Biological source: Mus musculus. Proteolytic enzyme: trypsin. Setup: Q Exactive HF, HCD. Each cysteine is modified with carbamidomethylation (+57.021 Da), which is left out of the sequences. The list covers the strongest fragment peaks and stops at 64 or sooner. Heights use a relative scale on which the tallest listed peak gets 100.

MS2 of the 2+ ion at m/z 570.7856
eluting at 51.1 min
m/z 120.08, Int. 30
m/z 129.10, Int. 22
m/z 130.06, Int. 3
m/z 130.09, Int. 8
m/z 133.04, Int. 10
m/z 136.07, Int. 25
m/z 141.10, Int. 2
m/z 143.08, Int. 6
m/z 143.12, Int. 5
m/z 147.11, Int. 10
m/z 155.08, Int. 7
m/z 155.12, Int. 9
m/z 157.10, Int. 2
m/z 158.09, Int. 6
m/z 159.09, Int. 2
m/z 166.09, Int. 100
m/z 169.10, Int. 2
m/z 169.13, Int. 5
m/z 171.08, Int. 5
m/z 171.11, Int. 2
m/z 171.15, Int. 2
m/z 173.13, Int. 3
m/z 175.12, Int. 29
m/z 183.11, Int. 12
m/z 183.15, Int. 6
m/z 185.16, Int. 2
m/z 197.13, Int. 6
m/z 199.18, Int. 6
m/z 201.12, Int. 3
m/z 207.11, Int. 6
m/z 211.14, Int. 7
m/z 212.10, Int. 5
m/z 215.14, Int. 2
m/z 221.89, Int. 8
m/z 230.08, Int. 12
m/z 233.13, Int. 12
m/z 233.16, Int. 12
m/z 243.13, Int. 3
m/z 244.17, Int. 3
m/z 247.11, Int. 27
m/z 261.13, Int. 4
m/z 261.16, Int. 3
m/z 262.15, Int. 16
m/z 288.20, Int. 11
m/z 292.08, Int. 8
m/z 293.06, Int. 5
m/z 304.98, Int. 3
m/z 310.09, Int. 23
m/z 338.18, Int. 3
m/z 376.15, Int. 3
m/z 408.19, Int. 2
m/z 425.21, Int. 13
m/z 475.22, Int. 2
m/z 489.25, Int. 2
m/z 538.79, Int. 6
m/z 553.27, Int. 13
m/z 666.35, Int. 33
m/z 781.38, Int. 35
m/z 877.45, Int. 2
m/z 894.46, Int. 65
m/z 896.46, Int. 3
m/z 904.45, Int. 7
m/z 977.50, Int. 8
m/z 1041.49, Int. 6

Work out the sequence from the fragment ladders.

The precursor at m/z 570.7856, charge 2+, has a neutral mass of 1139.557 Da.

Start at 19.018 (water plus a proton) and follow the y series from the C-terminus:
y1 175.12: +156.10 = R
y2 338.18: +163.06 = Y
y3 425.21: +87.03 = S
y4 553.27: +128.06 = Q
y5 666.35: +113.08 = L/I
y6 781.38: +115.03 = D
y7 894.46: +113.08 = L/I
y8 1041.49: +147.03 = M(+15.99)
Last y ion to MH+: 99.07 = V

The b ions, taken from the N-terminus, build up from a proton (1.007):
b2 247.11: +246.10 = a gap (could be M(+15.99) + V, in either order)
b4 475.22: +228.11 = a gap (could be D + L/I, or E + V, or M + P, in either order)

Match: VM(ox)LDLQSYR, calculated mass 1139.564 Da. These steps cannot tell L from I.

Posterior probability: 99%
What each peak is:
175.12	y1
338.18	y2
425.21	y3
553.27	y4
666.35	y5
781.38	y6
894.46	y7
1041.49	y8
247.11	b2
475.22	b4
158.09	y1-NH3
408.19	y3-NH3
977.50	y8-CH4SO
183.11	b2-CH4SO
538.79	prec-CH4SO^2
376.15	int. M(ox)LD
136.07	immonium Y